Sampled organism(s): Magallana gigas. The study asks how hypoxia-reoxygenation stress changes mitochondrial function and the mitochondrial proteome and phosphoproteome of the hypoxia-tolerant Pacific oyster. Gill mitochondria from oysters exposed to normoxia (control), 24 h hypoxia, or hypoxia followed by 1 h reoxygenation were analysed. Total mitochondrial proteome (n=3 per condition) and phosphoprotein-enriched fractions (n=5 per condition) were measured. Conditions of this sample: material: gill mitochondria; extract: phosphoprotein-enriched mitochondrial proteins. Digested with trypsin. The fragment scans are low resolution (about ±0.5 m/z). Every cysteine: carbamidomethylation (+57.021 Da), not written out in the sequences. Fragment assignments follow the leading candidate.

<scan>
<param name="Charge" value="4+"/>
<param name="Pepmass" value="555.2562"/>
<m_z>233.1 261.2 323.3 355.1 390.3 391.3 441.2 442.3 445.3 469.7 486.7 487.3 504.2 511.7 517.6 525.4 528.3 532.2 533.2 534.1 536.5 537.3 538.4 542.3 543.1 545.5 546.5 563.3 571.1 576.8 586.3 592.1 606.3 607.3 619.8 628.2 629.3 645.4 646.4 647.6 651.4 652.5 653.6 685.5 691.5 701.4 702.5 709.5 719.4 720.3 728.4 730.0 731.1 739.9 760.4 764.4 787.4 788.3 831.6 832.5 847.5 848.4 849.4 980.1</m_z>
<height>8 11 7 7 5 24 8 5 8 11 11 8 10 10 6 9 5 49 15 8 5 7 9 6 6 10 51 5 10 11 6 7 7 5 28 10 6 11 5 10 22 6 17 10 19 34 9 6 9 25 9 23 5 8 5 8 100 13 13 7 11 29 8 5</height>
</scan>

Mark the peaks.
445.3: y4 | 532.2: y5 +S | 645.4: y6 +L | 323.3: y6(2+) | 760.4: y7 +D | 847.5: b8 | 619.8: b11(2+) +YLD | 701.4: b12(2+) +Y | 730.0: b13(2+) +G | 787.4: b14(2+) +D | 525.4: b14(3+) | 980.1: b18(2+) | 691.5: b19(3+) +L | 533.2: y5 isotope | 646.4: y6 isotope

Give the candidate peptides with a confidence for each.
GHDDLGDHYLDYGDLSNALK
Posterior probability: 99%
Other contenders: none in contention

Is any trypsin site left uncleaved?
Zero.

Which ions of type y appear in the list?
y4, y5, y6 and y7.

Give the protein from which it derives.
PCI domain-containing protein (A0A8W8MNZ9), residues 159 to 178; number of other genes with the same peptide: 3.